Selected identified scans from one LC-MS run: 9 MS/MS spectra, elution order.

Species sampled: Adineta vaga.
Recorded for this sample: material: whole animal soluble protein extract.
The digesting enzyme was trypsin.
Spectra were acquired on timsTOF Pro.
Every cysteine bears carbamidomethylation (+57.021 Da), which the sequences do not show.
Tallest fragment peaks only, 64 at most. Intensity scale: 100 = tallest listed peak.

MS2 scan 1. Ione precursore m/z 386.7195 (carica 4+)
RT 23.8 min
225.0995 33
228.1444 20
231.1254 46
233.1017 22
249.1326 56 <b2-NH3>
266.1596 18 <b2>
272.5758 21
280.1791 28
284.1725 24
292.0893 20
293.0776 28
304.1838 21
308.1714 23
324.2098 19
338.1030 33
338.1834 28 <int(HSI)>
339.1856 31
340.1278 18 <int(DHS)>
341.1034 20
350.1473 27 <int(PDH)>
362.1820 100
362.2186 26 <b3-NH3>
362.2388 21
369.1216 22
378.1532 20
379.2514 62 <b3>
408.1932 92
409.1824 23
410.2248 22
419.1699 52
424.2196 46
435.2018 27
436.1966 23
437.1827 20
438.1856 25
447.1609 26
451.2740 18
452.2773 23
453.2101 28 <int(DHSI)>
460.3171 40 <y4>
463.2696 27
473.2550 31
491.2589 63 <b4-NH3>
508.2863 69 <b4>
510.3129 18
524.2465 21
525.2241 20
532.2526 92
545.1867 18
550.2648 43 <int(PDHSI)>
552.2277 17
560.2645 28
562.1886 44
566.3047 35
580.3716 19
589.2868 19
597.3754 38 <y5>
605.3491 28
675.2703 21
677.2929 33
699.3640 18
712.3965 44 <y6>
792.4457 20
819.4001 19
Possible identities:
1. KHLEINPDHSIIK (confidence 98%)
Mass error: -1.9 ppm

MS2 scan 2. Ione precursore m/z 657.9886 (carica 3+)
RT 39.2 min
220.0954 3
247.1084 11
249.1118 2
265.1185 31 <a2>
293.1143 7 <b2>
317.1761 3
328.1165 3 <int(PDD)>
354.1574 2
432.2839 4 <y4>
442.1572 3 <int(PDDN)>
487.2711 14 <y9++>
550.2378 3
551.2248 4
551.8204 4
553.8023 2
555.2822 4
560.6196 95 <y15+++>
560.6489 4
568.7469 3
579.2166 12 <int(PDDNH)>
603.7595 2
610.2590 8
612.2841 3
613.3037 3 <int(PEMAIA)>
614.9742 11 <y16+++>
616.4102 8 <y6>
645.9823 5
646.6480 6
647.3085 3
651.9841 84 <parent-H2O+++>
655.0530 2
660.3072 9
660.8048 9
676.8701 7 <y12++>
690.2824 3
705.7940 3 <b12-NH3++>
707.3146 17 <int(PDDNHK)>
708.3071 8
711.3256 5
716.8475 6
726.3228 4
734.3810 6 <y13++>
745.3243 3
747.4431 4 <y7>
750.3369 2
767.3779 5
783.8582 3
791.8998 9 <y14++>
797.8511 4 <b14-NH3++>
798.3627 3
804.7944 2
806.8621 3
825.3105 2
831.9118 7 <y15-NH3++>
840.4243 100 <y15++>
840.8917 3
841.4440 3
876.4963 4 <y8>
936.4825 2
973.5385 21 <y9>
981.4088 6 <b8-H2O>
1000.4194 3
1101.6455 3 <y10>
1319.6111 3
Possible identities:
1. EYPDDNHKPEMAIALTK (confidence 99%)
Mass error: +1.6 ppm

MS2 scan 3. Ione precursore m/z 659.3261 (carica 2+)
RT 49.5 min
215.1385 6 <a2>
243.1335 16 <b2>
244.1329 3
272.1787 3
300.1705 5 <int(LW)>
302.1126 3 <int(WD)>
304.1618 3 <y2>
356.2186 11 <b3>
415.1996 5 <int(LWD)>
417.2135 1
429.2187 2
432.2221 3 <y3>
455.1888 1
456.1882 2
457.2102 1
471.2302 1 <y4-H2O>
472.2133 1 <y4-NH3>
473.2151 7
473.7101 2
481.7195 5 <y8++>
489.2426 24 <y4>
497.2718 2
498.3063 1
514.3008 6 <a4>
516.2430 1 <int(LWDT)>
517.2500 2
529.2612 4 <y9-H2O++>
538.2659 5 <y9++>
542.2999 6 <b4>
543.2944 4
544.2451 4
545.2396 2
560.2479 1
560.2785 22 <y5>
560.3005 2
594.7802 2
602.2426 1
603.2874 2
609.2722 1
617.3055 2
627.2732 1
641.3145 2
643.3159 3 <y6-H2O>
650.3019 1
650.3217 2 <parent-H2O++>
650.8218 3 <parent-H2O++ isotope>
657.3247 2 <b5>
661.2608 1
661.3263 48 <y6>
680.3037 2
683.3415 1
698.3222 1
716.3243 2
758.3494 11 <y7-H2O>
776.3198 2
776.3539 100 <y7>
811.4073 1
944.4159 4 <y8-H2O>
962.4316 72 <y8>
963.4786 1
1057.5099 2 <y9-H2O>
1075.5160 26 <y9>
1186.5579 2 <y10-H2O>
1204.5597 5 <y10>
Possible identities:
1. LELWDTAGQER (confidence 95%)
Mass error: +1.2 ppm

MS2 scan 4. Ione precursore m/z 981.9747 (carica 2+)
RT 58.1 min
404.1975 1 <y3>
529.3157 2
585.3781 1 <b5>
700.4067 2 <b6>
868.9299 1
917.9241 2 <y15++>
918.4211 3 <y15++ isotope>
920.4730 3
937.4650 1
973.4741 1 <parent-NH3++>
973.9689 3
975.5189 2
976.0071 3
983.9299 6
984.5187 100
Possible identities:
1. KPFIVDFHATWCGPCK (confidence 90%)
Mass error: +3.5 ppm

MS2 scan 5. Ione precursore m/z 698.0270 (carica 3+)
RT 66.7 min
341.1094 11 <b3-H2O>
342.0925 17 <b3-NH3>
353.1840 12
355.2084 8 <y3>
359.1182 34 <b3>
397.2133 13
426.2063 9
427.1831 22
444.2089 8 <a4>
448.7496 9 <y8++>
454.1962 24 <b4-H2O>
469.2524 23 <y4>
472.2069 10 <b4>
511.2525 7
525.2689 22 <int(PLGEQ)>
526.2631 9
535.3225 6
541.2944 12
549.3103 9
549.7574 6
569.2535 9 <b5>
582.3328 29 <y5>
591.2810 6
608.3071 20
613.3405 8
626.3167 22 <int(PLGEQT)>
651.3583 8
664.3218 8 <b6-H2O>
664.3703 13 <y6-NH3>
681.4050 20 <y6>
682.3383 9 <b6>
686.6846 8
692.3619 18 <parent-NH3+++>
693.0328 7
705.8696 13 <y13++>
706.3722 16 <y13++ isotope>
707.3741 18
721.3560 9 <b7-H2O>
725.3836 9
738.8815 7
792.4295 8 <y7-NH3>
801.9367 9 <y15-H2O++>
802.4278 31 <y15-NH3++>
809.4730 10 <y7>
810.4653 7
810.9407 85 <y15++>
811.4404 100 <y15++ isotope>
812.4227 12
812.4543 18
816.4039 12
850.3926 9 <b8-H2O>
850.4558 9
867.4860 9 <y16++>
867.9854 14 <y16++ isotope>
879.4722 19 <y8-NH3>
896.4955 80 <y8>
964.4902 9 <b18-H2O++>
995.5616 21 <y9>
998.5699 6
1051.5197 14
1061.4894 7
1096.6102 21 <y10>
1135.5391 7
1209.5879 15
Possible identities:
1. QDDIPLGEQTVSQVLNHAK (confidence 99%)
Mass error: -0.2 ppm

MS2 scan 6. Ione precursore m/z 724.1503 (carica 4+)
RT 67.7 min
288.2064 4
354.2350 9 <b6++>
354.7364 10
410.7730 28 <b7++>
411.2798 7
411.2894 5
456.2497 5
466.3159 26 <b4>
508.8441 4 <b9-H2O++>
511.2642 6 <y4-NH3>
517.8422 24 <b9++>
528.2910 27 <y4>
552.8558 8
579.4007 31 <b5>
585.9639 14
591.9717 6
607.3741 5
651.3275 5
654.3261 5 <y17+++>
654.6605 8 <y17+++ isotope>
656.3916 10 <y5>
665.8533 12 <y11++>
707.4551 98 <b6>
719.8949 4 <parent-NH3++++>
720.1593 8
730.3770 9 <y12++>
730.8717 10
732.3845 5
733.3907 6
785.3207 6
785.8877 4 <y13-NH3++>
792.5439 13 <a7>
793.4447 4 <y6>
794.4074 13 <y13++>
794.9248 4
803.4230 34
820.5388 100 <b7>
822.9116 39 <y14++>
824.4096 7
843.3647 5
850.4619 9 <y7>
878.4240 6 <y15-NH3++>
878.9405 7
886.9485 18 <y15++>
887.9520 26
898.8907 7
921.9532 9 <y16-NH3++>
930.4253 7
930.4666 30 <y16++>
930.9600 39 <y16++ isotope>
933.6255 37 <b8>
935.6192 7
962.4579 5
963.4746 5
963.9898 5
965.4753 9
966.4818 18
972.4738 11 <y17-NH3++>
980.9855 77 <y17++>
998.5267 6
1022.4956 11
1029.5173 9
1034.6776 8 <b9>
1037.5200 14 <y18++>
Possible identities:
1. RPLVLQLITSQGQEYAVFGHKPQQR (confidence 99%)
Mass error: -0.1 ppm

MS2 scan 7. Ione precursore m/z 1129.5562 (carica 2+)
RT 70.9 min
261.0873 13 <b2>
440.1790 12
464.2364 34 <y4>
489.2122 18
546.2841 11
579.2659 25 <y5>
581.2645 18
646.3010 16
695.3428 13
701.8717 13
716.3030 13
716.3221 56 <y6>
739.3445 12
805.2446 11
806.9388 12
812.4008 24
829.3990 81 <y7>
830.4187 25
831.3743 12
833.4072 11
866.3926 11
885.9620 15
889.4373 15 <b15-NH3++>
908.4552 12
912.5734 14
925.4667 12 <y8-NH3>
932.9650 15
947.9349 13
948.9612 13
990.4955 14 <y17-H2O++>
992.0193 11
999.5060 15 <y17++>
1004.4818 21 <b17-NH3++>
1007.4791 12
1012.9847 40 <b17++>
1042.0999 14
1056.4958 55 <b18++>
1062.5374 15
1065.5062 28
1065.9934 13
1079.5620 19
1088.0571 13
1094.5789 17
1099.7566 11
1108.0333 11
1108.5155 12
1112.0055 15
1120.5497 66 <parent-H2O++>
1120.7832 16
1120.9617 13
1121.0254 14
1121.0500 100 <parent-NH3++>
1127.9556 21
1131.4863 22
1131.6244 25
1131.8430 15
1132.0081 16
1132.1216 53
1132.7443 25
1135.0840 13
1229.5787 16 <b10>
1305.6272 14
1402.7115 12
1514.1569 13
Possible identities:
1. EMVEEVNRIESILHDTESK (confidence 90%)
Mass error: +3.6 ppm

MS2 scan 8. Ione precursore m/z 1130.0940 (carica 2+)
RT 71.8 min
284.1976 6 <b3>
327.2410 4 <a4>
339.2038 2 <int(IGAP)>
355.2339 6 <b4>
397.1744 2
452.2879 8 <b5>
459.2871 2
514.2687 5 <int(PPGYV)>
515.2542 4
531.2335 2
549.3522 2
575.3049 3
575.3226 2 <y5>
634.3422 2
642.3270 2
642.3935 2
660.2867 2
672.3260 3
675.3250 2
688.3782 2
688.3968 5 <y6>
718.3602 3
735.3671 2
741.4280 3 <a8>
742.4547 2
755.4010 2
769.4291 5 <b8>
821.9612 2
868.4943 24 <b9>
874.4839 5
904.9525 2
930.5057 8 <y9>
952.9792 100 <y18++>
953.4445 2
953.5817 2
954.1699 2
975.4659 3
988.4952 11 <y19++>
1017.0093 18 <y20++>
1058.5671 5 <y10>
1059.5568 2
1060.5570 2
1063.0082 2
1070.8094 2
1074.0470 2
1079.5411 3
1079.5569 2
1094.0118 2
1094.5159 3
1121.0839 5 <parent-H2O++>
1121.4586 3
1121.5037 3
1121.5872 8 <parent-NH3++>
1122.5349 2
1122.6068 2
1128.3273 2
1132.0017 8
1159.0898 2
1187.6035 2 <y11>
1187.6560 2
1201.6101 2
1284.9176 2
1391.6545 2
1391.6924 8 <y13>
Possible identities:
1. LIGAPPGYVGFEQGGQLTEAVR (confidence 99%)
Mass error: +1.7 ppm

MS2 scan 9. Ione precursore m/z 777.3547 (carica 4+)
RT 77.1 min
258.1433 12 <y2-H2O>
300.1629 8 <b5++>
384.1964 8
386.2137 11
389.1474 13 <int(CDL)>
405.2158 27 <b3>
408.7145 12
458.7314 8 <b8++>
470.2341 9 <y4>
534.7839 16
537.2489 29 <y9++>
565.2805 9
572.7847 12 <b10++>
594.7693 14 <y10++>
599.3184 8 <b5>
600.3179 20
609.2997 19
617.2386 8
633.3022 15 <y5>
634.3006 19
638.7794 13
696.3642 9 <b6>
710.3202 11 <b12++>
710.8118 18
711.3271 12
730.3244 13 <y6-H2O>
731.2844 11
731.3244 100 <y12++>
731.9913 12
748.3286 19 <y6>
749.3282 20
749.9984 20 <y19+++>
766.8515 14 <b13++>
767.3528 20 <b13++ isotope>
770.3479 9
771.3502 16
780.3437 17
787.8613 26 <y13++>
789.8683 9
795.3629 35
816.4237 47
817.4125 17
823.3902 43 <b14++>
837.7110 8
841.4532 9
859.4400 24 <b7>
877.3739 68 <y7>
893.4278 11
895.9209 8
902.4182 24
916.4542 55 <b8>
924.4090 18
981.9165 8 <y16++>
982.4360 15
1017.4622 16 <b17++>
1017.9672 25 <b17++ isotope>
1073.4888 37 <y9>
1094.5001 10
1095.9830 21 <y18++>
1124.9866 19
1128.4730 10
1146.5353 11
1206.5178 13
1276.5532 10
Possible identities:
1. FKEPPPYGPMCDLLWSDPVEDYGHEK (confidence 99%)
Mass error: +0.3 ppm